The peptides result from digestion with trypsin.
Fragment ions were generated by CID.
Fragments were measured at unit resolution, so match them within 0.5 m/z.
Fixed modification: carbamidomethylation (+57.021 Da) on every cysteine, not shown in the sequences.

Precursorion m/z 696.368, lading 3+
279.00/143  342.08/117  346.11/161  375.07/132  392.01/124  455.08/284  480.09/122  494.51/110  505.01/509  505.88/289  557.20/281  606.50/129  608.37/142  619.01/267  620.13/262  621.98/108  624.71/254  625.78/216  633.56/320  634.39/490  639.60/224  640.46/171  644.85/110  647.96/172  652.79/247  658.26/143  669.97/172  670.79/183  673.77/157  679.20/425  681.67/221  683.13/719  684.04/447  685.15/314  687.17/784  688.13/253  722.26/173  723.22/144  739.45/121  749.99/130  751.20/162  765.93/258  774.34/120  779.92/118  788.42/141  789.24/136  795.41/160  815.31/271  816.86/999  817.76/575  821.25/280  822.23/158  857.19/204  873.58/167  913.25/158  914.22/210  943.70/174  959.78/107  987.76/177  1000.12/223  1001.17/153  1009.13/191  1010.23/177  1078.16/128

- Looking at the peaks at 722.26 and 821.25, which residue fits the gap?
  With a residue mass of 99.07, valine (V) matches the gap of 98.99.

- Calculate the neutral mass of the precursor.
  With 1.00728 as the proton mass, (m/z − 1.00728) × 3 = 2086.082 Da.

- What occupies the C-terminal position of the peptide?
  Arginine, i.e. R.

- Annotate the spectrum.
  816.86 y14++, 683.13 y11++, 505.01 y8++, 633.56 y10++, 455.08 b4, 821.25 b8, 652.79 b12++, 1009.13 y8, 722.26 b7, 873.58 y15++, 913.25 b16++, 822.23 b8 isotope, 788.42 y13++, 375.07 y3, 342.08 b3

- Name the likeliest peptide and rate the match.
  LDLIGPIVEQPEYNMLSR
Est. probability: 99%

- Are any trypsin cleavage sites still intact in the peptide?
  Zero.

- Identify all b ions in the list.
  b3, b4, b7, b8, b12 and b16.